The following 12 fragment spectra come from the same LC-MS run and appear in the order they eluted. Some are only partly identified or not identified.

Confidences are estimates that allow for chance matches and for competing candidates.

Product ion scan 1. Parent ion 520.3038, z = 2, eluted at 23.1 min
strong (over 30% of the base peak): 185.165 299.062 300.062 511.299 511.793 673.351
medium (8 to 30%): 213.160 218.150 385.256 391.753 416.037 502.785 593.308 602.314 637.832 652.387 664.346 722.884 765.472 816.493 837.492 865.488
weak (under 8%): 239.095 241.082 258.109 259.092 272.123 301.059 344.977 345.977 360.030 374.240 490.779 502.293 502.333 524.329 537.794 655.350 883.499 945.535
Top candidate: QELQRPLR
ID confidence: 0.90
Other contenders: none
Precursor error: -0.4 ppm | Matched intensity: 31% | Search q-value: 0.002
Peak labels: y3 385.256; y6^2+ 391.753; b2 258.109; b5 655.350; b7 865.488; y4-NH3 524.329; y5-NH3 652.387; y6-NH3 765.472; b2-NH3 241.082; a7 837.492; parent-H2O^2+ 511.299; parent-NH3^2+ 511.793

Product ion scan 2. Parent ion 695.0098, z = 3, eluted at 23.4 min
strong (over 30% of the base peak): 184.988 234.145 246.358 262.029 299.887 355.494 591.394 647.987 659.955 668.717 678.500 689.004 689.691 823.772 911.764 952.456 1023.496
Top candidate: AAESAKESASKASSSASDLASK
ID confidence: 0.60
Other contenders: none
Peak labels: y2 234.145; y10 952.456; y11 1023.496; parent-H2O^3+ 689.004

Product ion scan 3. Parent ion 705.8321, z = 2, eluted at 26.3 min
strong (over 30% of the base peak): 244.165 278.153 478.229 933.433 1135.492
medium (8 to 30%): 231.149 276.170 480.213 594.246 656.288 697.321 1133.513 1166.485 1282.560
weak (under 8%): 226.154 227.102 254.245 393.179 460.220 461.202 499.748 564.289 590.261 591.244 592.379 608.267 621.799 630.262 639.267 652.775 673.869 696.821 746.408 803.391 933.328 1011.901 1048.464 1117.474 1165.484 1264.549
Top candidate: KFSDPEVQSDMK
ID confidence: 0.99
Other contenders: none
Precursor error: -0.0 ppm | Matched intensity: 72% | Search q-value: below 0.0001
Peak labels: y2 278.153; y3 393.179; y4 480.213; y5 608.267; y8 933.433; y9 1048.464; y10 1135.492; y11 1282.560; b2 276.170; b4 478.229; b7 803.391; b10 1133.513; b11 1264.549; y5-H2O 590.261; y5-NH3 591.244; y10-H2O 1117.474; b4-H2O 460.220; b4-NH3 461.202; parent-H2O^2+ 696.821; parent-NH3^2+ 697.321; internal PE 227.102; internal PEVQSD 656.288

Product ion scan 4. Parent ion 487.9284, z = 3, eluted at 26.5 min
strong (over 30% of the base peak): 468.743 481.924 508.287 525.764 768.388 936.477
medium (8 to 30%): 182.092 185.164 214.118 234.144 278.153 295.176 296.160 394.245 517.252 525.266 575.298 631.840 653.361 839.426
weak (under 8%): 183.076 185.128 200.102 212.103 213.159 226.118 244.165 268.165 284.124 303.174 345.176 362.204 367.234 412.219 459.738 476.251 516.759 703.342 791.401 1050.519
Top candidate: QALVNPADKYQSK
ID confidence: 0.99
Other contenders: none
Precursor error: +0.7 ppm | Matched intensity: 93% | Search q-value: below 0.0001
Peak labels: y2 234.144; y3 362.204; y4 525.266; y5 653.361; y6 768.388; y7 839.426; y8 936.477; y8^2+ 468.743; y9 1050.519; y9^2+ 525.764; y10^2+ 575.298; y11^2+ 631.840; b2 200.102; y3-NH3 345.176; y8-H2O^2+ 459.738; y9-H2O^2+ 516.759; y9-NH3^2+ 517.252; b2-H2O 182.092; b2-NH3 183.076; b3-H2O 295.176; b3-NH3 296.160; b4-H2O 394.245; b5-H2O 508.287; b8-H2O 791.401; parent-H2O^3+ 481.924; internal AL 185.128; internal LV-CO 185.164; internal NP 212.103; internal LV 213.159; internal VN 214.118; internal PAD 284.124; internal PADK 412.219; internal PADKYQ 703.342

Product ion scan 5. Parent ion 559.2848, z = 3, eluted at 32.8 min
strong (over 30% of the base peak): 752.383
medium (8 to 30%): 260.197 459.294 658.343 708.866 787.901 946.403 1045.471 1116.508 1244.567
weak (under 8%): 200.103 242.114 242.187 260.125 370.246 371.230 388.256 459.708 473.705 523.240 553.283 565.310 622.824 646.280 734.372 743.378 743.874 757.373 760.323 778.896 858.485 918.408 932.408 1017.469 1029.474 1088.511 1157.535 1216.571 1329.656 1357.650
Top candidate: TASTADRDNWVAQLK
ID confidence: 0.99
Other contenders: none
Precursor error: +0.0 ppm | Matched intensity: 72% | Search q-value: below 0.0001
Peak labels: y2 260.197; y3 388.256; y4 459.294; y7 858.485; y9^2+ 565.310; y10^2+ 622.824; y11^2+ 658.343; y12^2+ 708.866; y13^2+ 752.383; y14^2+ 787.901; b3 260.125; b9 932.408; y2-H2O 242.187; y3-H2O 370.246; y3-NH3 371.230; y13-H2O^2+ 743.378; y13-NH3^2+ 743.874; y14-H2O^2+ 778.896; b3-H2O 242.114; parent-H2O^3+ 553.283; internal AQ 200.103

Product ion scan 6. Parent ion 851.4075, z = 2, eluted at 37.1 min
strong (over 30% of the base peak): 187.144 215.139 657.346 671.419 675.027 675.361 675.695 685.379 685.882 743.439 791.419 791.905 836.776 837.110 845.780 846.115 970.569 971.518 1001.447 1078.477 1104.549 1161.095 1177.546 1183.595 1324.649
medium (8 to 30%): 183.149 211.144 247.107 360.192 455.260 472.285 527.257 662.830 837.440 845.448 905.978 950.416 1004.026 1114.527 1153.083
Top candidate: YTLFVGASSGAETENR
ID confidence: 0.60
Other contenders: none
Peak labels: y9 950.416; y11 1078.477; y12 1177.546; b2-H2O 247.107; b3-H2O 360.192

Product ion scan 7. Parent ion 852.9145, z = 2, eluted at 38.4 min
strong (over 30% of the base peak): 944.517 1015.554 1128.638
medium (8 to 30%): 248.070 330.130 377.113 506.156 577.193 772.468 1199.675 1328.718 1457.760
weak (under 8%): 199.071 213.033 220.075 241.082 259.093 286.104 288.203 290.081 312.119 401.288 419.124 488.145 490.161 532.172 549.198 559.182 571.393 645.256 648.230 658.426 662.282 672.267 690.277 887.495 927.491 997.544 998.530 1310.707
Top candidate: SC(cam)EEAIAGDNSGLLLR
ID confidence: 0.99
Other contenders: none
Precursor error: -0.2 ppm | Matched intensity: 95% | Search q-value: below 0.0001
Peak labels: y2 288.203; y3 401.288; y5 571.393; y6 658.426; y7 772.468; y8 887.495; y9 944.517; y10 1015.554; y11 1128.638; y12 1199.675; y13 1328.718; y14 1457.760; b2 248.070; b3 377.113; b4 506.156; b5 577.193; b6 690.277; y9-NH3 927.491; y10-H2O 997.544; y10-NH3 998.530; y13-H2O 1310.707; b4-H2O 488.145; b5-H2O 559.182; b6-H2O 672.267; a2 220.075; a5 549.198; a6 662.282; internal EE-H2O 241.082; internal EE 259.093; internal C(cam)E 290.081; internal EEA-H2O 312.119; internal EEA 330.130; internal C(cam)EE 419.124; internal C(cam)EEA 490.161

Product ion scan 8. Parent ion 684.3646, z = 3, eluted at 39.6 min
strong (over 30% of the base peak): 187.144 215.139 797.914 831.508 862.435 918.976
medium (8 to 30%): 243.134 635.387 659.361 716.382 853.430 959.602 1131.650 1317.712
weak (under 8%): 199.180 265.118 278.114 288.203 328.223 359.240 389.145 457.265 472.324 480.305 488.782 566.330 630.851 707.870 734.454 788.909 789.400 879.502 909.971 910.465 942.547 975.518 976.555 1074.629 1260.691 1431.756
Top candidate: TLIEYNGEGDKPVYLAIR
ID confidence: 0.99
Other contenders: none
Precursor error: -0.7 ppm | Matched intensity: 96% | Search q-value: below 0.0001
Peak labels: y2 288.203; y3 359.240; y4 472.324; y5 635.387; y6 734.454; y7 831.508; y8 959.602; y8^2+ 480.305; y9 1074.629; y10 1131.650; y10^2+ 566.330; y11 1260.691; y11^2+ 630.851; y12 1317.712; y12^2+ 659.361; y13 1431.756; y13^2+ 716.382; y14^2+ 797.914; y15^2+ 862.435; y16^2+ 918.976; y17^2+ 975.518; b2 215.139; b3 328.223; b4 457.265; y13-NH3^2+ 707.870; y14-H2O^2+ 788.909; y14-NH3^2+ 789.400; y15-H2O^2+ 853.430; y16-H2O^2+ 909.971; y16-NH3^2+ 910.465; a2 187.144; internal IE 243.134; internal YN 278.114

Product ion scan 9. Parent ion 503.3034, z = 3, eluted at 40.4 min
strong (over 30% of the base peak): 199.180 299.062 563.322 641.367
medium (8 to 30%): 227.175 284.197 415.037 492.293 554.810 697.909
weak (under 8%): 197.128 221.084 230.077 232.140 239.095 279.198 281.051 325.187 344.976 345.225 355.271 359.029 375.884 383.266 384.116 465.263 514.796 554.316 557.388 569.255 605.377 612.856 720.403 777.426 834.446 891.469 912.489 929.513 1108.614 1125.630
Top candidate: LLGVPVQEDLRLR
ID confidence: 0.99
Other contenders: none
Precursor error: +0.1 ppm | Matched intensity: 73% | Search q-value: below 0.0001
Peak labels: y4 557.388; y4^2+ 279.198; y7 929.513; y7^2+ 465.263; y8^2+ 514.796; y9 1125.630; y9^2+ 563.322; y10^2+ 612.856; y11^2+ 641.367; y12^2+ 697.909; b2 227.175; b3 284.197; b4 383.266; y7-NH3 912.489; y9-NH3 1108.614; y9-H2O^2+ 554.316; y9-NH3^2+ 554.810; a2 199.180; a4 355.271; internal VP 197.128; internal PVQ 325.187; internal PVQED 569.255

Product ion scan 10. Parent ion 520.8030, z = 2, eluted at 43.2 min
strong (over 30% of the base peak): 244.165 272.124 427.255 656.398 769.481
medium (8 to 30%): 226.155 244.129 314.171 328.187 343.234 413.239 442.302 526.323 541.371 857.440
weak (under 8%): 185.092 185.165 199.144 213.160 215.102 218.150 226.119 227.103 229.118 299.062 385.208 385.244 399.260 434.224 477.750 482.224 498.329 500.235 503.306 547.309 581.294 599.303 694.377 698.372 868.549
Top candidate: LAAELADLPK
ID confidence: 0.60
Other contenders: none
Peak labels: y2 244.165; y6 656.398; b4 385.208; y2-H2O 226.155; internal AAE 272.124; internal AEL 314.171; internal LADL 413.239

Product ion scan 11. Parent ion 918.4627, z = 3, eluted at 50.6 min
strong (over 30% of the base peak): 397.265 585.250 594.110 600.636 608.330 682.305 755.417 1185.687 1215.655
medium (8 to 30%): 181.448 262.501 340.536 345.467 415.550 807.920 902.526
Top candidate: IMMSTPPTDGVDPPVPDTTTLDALIR
ID confidence: 0.60
Other contenders: none
Peak labels: y8 902.526; y11 1215.655; y11^2+ 608.330; internal PTDGVD 585.250

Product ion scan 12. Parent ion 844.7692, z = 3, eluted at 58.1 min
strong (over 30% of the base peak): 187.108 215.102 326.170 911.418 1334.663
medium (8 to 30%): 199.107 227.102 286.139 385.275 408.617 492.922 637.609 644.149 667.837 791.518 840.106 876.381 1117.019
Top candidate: DVAITYPLPEVPVNLDFMEIEK
ID confidence: 0.60
Other contenders: none
Peak labels: y7 911.418; y11 1334.663; y11^2+ 667.837; b2 215.102; b3 286.139; a2 187.108; internal PE-CO 199.107; internal PE 227.102; internal PEV 326.170

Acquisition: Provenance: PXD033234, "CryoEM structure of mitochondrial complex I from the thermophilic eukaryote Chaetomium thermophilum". Species sampled: Thermochaetoides thermophila. Experimental condition: material: purified mitochondrial complex I. The proteins underwent trypsin digestion. Spectra were acquired by HCD fragmentation; the instrument was Orbitrap Fusion Lumos.